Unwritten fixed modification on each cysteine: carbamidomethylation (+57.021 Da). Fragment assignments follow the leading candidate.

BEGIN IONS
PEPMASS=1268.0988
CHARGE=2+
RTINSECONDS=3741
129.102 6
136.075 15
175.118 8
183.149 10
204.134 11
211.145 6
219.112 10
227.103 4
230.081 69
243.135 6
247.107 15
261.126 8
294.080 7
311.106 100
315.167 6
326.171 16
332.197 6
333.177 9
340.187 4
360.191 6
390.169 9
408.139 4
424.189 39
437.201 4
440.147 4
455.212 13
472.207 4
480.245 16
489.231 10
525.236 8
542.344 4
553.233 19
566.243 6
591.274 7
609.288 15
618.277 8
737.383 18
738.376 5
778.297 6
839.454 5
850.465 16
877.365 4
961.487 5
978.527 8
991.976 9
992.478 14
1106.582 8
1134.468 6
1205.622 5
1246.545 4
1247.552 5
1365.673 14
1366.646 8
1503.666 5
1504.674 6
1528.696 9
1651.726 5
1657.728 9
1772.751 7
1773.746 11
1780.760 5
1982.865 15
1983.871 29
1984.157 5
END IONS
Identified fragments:
204.13	y2
333.18	y3
480.25	y4
609.29	y5
737.38	y6
850.47	y7
978.53	y8
1106.58	y9
1365.67	y11
991.98	y16²⁺
311.11	b2
424.19	b3
553.23	b4
129.10	y1-H2O
315.17	y3-H2O
591.27	y5-H2O
247.11	b2-CH4SO
360.19	b3-CH4SO
489.23	b4-CH4SO
525.24	a4
183.15	internal-PI-CO
211.15	internal-PI
227.10	internal-EP
243.14	internal-IE
261.13	internal-M[Oxidation]I
326.17	internal-PID
340.19	internal-IEP
390.17	internal-M[Oxidation]IE
408.14	internal-DEY
455.21	internal-EPID
618.28	internal-PIDEY
136.08	imm Y
992.48	y16²⁺ 13C
Top hit: YM[Oxidation]IEPIDEYCVQQLKEFEGK
Certainty: 99%
PTMs: oxidation on M2
Molecular formula: C113H171N25O37S2
Theoretical neutral mass: 2534.1709 Da
Matched intensity: 62%
Cleavages seen: 12 of 19
From protein: Heat shock protein HSP 90-alpha (HSP90AA1, P07900)
Location: 520-539
Precursor neutral mass: 2534.183 Da

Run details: The sample comes from Homo sapiens. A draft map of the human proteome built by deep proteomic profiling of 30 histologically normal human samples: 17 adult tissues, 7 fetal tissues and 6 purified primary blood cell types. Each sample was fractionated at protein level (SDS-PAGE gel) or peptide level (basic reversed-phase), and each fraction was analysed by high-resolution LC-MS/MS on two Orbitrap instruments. The sample: clinical group: histologically normal; time: fetal; material: liver; extract: basic reversed-phase peptide fractionation; method: basic reversed-phase fractionation, LTQ Orbitrap Elite; fraction: 06. Fragmentation | HCD.